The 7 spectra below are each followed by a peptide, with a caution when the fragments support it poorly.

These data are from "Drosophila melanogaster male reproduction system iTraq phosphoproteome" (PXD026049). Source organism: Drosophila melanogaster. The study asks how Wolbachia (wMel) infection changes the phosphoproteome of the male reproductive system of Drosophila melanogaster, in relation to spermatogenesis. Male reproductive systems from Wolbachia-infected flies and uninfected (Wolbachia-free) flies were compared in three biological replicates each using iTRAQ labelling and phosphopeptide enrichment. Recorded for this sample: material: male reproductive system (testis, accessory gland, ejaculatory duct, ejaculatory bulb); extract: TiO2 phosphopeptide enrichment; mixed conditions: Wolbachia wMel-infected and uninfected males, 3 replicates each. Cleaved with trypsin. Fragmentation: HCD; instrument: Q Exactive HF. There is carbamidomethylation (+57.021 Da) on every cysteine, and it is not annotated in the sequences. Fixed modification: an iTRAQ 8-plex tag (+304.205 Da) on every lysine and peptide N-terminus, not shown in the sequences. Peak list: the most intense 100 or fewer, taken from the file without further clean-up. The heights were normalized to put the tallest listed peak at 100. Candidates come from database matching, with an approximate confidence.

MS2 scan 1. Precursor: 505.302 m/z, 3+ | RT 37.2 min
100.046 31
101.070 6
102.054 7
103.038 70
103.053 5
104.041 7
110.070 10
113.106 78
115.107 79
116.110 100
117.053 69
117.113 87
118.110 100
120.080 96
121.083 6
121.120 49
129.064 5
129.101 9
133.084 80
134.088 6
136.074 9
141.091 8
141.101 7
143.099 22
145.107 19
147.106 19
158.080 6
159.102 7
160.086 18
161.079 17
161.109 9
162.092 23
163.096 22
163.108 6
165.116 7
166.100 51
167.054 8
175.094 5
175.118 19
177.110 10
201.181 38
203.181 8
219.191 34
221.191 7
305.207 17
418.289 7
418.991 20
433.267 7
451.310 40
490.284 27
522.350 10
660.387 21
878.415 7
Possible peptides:
* GAGIGANFAK: high, 90%
Elemental formula: C54[13C]14H112N18[15N]2O18; Share of listed intensity explained: 43%; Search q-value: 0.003; Protein match: Large ribosomal subunit protein eL13 (RpL13, P41126); Protein's organism: Drosophila melanogaster
Assigned peaks: [(113.11, "reporter"), (115.11, "reporter"), (116.11, "reporter"), (117.11, "reporter"), (118.11, "reporter"), (121.12, "reporter"), (305.21, "intact tag"), (433.27, "b2"), (451.31, "y1"), (490.28, "b3"), (522.35, "y2"), (660.39, "b5")]

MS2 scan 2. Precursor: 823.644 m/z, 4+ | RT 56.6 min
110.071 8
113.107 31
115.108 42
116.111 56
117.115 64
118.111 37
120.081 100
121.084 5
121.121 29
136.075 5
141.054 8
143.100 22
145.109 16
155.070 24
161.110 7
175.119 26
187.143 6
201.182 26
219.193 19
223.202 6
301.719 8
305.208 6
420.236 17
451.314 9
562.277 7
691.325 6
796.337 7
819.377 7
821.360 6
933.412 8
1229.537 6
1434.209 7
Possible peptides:
* DSCEVKS(ph)LNETIFFNEQQCVR: low, 50%
* DSCEVKSLNET(ph)IFFNEQQCVR: very low, 35%
The site of the modification is ambiguous.
Assigned peaks (best match): [(113.11, "reporter"), (115.11, "reporter"), (116.11, "reporter"), (117.12, "reporter"), (118.11, "reporter"), (121.12, "reporter"), (175.12, "y1"), (420.24, "b1"), (562.28, "y4"), (796.34, "b4"), (819.38, "y6"), (933.41, "y7")]

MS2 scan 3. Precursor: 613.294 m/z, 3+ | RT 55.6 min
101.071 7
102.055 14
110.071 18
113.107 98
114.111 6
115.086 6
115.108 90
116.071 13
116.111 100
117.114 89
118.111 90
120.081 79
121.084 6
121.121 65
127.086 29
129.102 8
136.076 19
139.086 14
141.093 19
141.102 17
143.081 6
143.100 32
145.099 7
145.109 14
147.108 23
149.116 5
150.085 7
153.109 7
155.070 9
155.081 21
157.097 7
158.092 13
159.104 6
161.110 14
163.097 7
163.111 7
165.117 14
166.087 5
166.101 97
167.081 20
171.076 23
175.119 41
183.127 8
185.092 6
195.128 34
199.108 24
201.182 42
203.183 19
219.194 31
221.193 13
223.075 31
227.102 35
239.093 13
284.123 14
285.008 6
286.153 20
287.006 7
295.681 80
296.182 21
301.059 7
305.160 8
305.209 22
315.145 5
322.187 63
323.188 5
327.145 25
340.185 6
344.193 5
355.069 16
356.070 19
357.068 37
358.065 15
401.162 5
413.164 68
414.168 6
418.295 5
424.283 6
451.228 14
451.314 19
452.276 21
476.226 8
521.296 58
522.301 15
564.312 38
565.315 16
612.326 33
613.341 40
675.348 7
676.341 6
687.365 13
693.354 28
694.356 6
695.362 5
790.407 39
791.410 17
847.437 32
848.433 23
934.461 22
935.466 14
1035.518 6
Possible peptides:
* FS(ph)PSTSGPELEFR: high, 95%
Elemental formula: C72[13C]7H121N19[15N]O28P; Share of listed intensity explained: 45%; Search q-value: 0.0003; Protein match: Short stop, isoform H (shot, A1Z9J3); Protein's organism: Drosophila melanogaster
Assigned peaks: [(102.06, "imm(E)"), (113.11, "reporter"), (114.11, "reporter"), (115.11, "reporter"), (116.11, "reporter"), (117.11, "reporter"), (118.11, "reporter"), (121.12, "reporter"), (158.09, "y1-NH3"), (175.12, "y1"), (284.12, "int(GPE)"), (305.16, "y2-NH3"), (322.19, "y2"), (323.19, "y2 M+1"), (340.19, "int(PEL)"), (424.28, "a1"), (451.23, "y3"), (452.28, "b1"), (521.30, "b2-H3PO4"), (522.30, "b2-H3PO4 M+1"), (564.31, "y4"), (565.32, "y4 M+1"), (675.35, "y5-H2O"), (693.35, "y5"), (694.36, "y5 M+1"), (695.36, "y5 M+2"), (790.41, "y6"), (791.41, "y6 M+1"), (847.44, "y7"), (848.43, "y7 M+1"), (934.46, "y8"), (935.47, "y8 M+1"), (1035.52, "y9")]

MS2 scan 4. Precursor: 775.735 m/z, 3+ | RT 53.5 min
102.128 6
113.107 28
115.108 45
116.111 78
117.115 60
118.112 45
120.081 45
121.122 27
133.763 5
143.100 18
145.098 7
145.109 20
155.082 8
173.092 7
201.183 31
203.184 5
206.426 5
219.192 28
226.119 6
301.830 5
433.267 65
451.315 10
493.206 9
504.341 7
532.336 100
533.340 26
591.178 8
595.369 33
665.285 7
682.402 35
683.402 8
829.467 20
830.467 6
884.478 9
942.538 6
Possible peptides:
* QVPDS(ph)AGTATAIFSGSK: moderate, 65%
* QVPDSAGT(ph)ATAIFSGSK: very low, 20%
* QVPDSAGTAT(ph)AIFSGSK: very low, 10%
The site of the modification is ambiguous.
Protein match: Alkaline phosphatase 4 (Alp4, Q24238); Protein's organism: Drosophila melanogaster
Assigned peaks (best match): [(113.11, "reporter"), (115.11, "reporter"), (116.11, "reporter"), (117.12, "reporter"), (118.11, "reporter"), (121.12, "reporter"), (155.08, "int(TA-H2O)"), (173.09, "int(TA)"), (433.27, "b1"), (451.32, "y1"), (504.34, "a2"), (532.34, "b2"), (533.34, "b2 M+1"), (595.37, "y3"), (682.40, "y4"), (683.40, "y4 M+1"), (829.47, "y5"), (830.47, "y5 M+1"), (884.48, "b6-H3PO4")]

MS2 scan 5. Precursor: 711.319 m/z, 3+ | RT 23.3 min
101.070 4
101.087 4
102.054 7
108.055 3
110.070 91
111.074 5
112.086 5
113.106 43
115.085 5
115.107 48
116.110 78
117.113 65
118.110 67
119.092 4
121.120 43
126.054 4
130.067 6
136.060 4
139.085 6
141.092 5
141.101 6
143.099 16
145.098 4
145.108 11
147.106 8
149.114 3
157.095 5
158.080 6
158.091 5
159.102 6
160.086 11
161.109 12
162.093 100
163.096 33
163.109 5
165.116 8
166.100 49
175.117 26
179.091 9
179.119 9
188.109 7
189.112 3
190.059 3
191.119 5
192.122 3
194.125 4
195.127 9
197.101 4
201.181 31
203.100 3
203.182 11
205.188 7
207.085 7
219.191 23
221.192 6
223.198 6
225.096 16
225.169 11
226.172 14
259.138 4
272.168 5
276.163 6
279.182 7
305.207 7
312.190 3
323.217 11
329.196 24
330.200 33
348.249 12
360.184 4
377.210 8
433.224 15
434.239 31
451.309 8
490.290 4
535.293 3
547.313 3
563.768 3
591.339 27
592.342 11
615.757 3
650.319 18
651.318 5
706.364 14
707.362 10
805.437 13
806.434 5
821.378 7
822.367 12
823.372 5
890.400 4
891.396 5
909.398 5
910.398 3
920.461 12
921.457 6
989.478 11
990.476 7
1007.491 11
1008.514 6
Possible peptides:
* ETDGNSHS(ph)DVDTLTTR: low, 55%
* ETDGNS(ph)HSDVDTLTTR: low, 45%
The site of the modification is ambiguous.
Protein match: Protein transport protein Sec31A (Sec31, A0A0B4LEZ1); Protein's organism: Drosophila melanogaster
Assigned peaks (best match): [(102.05, "imm(E)"), (110.07, "imm(H)"), (111.07, "imm(H) M+1"), (112.09, "imm(R-NH3)"), (113.11, "reporter"), (115.11, "reporter"), (116.11, "reporter"), (117.11, "reporter"), (118.11, "reporter"), (121.12, "reporter"), (158.09, "y1-NH3"), (175.12, "y1"), (259.14, "y2-NH3"), (276.16, "y2"), (305.21, "intact tag"), (360.18, "y3-NH3"), (377.21, "y3"), (490.29, "y4"), (535.29, "b2"), (563.77, "y10-H3PO4 2+"), (591.34, "y5"), (592.34, "y5 M+1"), (650.32, "b3"), (651.32, "b3 M+1"), (706.36, "y6"), (707.36, "y6 M+1"), (805.44, "y7"), (806.43, "y7 M+1"), (821.38, "b5"), (890.40, "b6-H2O"), (891.40, "b6-NH3"), (920.46, "y8"), (921.46, "y8 M+1"), (989.48, "y9-H3PO4"), (990.48, "y9-H3PO4 M+1")]

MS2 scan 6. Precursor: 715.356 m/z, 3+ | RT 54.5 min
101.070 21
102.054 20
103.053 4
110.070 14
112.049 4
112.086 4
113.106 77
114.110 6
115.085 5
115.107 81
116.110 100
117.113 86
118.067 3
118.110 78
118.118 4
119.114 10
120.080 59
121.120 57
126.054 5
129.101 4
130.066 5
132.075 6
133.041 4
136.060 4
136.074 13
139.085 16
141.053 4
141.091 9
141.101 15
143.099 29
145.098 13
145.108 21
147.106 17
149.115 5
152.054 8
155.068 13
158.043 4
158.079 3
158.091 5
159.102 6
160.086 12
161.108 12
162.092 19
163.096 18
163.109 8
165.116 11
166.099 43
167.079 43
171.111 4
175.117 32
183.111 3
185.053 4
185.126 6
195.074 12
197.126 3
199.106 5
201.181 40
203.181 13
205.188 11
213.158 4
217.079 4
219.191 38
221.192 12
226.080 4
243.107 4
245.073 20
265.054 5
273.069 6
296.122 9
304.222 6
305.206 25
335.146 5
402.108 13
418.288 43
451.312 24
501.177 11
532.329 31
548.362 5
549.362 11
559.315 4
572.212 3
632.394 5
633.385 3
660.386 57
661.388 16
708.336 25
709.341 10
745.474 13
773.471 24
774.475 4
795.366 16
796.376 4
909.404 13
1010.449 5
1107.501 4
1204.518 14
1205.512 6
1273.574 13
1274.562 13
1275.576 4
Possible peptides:
* LNQLPS(ph)PTNSPYLCR: very high, 98%
Elemental formula: C83[13C]7H147N25[15N]O30PS; Share of listed intensity explained: 53%; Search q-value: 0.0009; Protein match: Zinc transporter 63C, isoform F (ZnT63C, M9PEG6); Protein's organism: Drosophila melanogaster
Assigned peaks: [(101.07, "imm(Q)"), (112.09, "imm(R-NH3)"), (113.11, "reporter"), (114.11, "reporter"), (115.11, "reporter"), (116.11, "reporter"), (117.11, "reporter"), (118.11, "reporter"), (118.12, "reporter"), (119.11, "reporter"), (121.12, "reporter"), (133.04, "imm(C(cam))"), (136.07, "imm(Y)"), (158.09, "y1-NH3"), (175.12, "y1"), (305.21, "intact tag"), (335.15, "y2"), (418.29, "b1"), (532.33, "b2"), (632.39, "a3"), (660.39, "b3"), (661.39, "b3 M+1"), (708.34, "y5"), (709.34, "y5 M+1"), (745.47, "a4"), (773.47, "b4"), (774.48, "b4 M+1"), (795.37, "y6"), (796.38, "y6 M+1"), (909.40, "y7"), (1010.45, "y8"), (1107.50, "y9"), (1273.57, "y11-H3PO4")]

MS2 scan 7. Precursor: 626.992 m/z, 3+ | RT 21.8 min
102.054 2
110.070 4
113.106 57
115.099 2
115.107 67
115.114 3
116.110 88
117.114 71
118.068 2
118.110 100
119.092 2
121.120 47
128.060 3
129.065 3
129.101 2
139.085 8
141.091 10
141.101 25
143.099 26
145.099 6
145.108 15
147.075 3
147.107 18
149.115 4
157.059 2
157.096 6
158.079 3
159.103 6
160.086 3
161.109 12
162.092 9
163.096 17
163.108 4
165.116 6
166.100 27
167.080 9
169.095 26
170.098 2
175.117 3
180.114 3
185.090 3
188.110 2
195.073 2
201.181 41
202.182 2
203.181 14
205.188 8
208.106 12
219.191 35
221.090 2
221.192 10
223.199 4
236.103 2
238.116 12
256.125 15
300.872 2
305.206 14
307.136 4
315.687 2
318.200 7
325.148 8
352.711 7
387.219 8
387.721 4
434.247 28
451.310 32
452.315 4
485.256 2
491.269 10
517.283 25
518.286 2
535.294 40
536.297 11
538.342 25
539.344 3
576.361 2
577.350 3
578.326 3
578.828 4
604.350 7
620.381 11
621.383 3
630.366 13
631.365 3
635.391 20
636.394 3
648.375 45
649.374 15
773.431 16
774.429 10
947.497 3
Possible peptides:
* ETIPASSSS(ph)PSK: moderate, 70%
* ETIPAS(ph)SSSPSK: very low, 15%
* ETIPASS(ph)SSPSK: very low, 10%
* ETIPASSS(ph)SPSK: very low, 5%
The site of the modification is ambiguous.
Protein match: Phosphatidylserine synthase (Pss, Q9VPD3); Protein's organism: Drosophila melanogaster
Assigned peaks (best match): [(102.05, "imm(E)"), (113.11, "reporter"), (115.11, "reporter"), (115.11, "reporter"), (116.11, "reporter"), (117.11, "reporter"), (118.11, "reporter"), (121.12, "reporter"), (238.12, "int(PAS-H2O)"), (256.13, "int(PAS)"), (305.21, "intact tag"), (318.20, "y3 2+"), (352.71, "y4-H3PO4 2+"), (434.25, "b1"), (451.31, "y1"), (452.32, "y1 M+1"), (517.28, "b2-H2O"), (518.29, "b2-H2O M+1"), (535.29, "b2"), (536.30, "b2 M+1"), (538.34, "y2"), (539.34, "y2 M+1"), (620.38, "a3"), (621.38, "a3 M+1"), (630.37, "b3-H2O"), (631.37, "b3-H2O M+1"), (635.39, "y3"), (636.39, "y3 M+1"), (648.38, "b3"), (649.37, "b3 M+1")]